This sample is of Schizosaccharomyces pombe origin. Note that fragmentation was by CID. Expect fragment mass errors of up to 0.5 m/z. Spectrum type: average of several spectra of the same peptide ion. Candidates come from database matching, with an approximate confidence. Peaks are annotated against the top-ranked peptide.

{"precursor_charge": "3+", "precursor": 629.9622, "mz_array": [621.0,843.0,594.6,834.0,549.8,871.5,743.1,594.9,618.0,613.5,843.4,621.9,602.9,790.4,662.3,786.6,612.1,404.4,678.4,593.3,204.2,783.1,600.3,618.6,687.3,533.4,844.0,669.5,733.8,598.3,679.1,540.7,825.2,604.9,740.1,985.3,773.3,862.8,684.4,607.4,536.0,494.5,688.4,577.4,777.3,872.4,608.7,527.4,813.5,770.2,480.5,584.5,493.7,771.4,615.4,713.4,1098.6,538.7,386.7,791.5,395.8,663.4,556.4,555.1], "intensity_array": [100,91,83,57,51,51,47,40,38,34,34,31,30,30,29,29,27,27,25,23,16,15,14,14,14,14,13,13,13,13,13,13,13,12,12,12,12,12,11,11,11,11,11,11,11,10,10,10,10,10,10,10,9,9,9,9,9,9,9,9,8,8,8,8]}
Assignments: 204.2 = y2, 404.4 = y4, 533.4 = y5, 662.3 = y6, 790.4 = y7, 395.8 = y7^2, 538.7 = y10^2, 602.9 = y11^2, 556.4 = b5, 684.4 = b7, 813.5 = b8, 985.3 = b10, 1098.6 = b11, 549.8 = b11^2, 678.4 = b13^2, 743.1 = b14^2, 786.6 = b15^2, 843.0 = b16^2, 871.5 = b17^2, 669.5 = b13-H2O^2, 834.0 = b16-H2O^2, 613.5 = b6 or b12^2, 663.4 = y6 isotope, 791.5 = y7 isotope
Peptide matches:
1. HAEAFGAEDGLQEESLGK | 99%
Modified residues: none | Formula: C80H122N22O31 | Theoretical neutral mass: 1886.8646 Da | Explained intensity: 46% | Order not shown by the fragments: H1-F5, G6-A7, D9-G10